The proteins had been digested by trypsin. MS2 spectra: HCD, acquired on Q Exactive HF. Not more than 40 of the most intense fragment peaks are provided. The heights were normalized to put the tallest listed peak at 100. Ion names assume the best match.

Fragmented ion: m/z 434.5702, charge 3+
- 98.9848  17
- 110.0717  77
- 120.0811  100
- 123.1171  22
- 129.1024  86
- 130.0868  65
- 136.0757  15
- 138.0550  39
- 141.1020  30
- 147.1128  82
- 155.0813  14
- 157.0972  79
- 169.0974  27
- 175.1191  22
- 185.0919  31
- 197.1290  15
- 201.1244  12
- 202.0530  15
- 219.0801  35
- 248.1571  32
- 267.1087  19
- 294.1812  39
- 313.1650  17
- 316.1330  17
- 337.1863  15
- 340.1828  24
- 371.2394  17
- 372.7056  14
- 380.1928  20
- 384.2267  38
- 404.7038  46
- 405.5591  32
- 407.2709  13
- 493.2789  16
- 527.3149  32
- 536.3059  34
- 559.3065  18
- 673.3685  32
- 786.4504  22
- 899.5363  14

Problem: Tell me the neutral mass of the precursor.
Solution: The neutral mass is 1300.689 Da, from (m/z − 1.00728) × 3.

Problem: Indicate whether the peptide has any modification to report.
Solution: Yes (oxidation on M4).

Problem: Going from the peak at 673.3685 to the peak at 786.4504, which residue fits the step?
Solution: Delta = 113.0819; match: leucine or isoleucine (L/I) (residue mass 113.0841).

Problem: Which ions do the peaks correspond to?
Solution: 110.07 [imm H] | 120.08 [imm F] | 129.10 [y1-H2O] | 130.09 [y1-NH3] | 141.10 [internal PA-CO] | 147.11 [y1] | 157.10 [a2] | 169.10 [internal PA] | 185.09 [b2] | 219.08 [internal AM[Oxidation]] | 267.11 [internal HE] | 294.18 [y2] | 316.13 [internal PAM[Oxidation]] | 337.19 [y5++] | 380.19 [internal LHE] | 405.56 [y10+++] | 493.28 [internal LLHE] | 536.31 [y4] | 559.31 [y9++] | 673.37 [y5] | 786.45 [y6] | 899.54 [y7]

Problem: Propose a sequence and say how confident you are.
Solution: SPAM[Oxidation]LLHELFK
How sure: 0.99
Also possible: none